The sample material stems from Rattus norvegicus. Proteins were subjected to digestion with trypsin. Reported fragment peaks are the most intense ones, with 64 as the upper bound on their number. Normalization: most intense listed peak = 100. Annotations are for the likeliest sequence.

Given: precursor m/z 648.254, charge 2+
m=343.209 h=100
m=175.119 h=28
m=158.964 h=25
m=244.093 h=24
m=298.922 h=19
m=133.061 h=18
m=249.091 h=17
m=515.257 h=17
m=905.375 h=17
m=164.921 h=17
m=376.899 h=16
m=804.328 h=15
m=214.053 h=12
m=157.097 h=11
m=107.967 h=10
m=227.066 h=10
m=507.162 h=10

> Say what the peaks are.
175.119 -> y1, 227.066 -> b2-NH3, 244.093 -> b2, 249.091 -> int M[Oxidation]T, 343.209 -> y3, 515.257 -> y5, 804.328 -> y7, 905.375 -> y8

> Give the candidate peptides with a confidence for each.
DQM[Oxidation]TC[Carbamidomethyl]EGDPAR
Confidence in the match: 99%
Next best: none found

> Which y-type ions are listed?
y1, y3, y5, y7 and y8.